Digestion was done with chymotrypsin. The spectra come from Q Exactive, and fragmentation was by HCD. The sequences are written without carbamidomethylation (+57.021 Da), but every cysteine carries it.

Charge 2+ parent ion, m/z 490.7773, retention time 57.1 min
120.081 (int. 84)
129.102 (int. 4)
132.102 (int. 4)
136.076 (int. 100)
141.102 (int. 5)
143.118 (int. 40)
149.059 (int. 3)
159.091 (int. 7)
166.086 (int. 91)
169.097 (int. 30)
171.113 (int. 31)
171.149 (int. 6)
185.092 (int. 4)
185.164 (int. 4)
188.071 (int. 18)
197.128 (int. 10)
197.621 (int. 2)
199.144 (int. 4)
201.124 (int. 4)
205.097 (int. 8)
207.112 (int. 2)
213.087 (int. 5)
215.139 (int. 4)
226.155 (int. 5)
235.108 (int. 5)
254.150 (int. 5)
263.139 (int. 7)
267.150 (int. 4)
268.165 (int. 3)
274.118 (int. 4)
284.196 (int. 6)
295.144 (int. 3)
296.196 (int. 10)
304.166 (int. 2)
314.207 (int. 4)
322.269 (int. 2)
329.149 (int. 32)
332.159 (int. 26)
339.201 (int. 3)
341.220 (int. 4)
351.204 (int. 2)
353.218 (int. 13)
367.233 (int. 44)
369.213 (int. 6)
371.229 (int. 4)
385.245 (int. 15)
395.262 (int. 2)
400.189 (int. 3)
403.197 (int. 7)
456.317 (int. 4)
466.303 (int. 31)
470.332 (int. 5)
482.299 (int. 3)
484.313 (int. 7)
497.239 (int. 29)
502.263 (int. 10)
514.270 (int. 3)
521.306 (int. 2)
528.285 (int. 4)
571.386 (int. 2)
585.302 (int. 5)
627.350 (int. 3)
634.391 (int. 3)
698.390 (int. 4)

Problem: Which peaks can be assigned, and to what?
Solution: 120.081 imm. F, 136.076 imm. Y, 141.102 int PA-CO, 143.118 a2, 166.086 y1, 169.097 int PA, 171.113 b2, 197.128 int VP, 201.124 int TV, 207.112 int AY-CO, 215.139 int IT, 235.108 int AY, 268.165 int VPA, 284.196 b3, 296.196 int VIT-H2O, 314.207 int VIT, 329.149 y2, 332.159 int PAY, 367.233 b4-H2O, 369.213 int TVPA, 385.245 b4, 400.189 y3, 456.317 a5, 466.303 b5-H2O, 484.313 b5, 497.239 y4, 634.391 b7-H2O

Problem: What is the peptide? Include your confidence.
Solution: AVITVPAYF - firm, 99%